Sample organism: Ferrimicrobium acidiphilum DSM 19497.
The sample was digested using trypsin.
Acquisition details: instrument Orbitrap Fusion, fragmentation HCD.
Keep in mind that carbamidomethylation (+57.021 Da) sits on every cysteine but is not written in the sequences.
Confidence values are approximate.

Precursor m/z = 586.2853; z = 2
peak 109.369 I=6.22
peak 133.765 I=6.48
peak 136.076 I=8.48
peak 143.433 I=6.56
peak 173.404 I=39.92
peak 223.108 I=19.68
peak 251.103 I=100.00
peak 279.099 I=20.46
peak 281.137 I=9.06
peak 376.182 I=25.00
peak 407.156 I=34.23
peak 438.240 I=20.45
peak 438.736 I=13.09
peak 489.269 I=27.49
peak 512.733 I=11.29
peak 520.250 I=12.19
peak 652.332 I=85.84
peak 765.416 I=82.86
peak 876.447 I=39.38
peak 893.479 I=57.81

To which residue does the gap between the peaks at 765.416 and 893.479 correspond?
Observed 128.063, residue mass 128.059, matched to glutamine (Q).

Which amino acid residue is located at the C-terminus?
Lysine, written K.

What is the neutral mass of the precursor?
(m/z − 1.00728) × 2 = 1170.556 Da.

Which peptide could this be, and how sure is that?
DYQIYLNDK
Probability: 0.99

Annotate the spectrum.
| m/z | ion |
|---|---|
| 136.076 | Y immonium |
| 251.103 | a2 |
| 279.099 | b2 |
| 376.182 | y3 |
| 407.156 | b3 |
| 438.240 | y7-H2O++ |
| 489.269 | y4 |
| 520.250 | b4 |
| 652.332 | y5 |
| 765.416 | y6 |
| 876.447 | y7-NH3 |
| 893.479 | y7 |

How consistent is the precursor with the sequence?
The theoretical m/z is 586.2851, which gives an error of +0.3 ppm.

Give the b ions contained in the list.
b2, b3 and b4.

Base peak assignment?
m/z 251.103 is a2: the first 2 residues (DY), charge 1+, minus CO.

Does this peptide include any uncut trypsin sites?
Zero.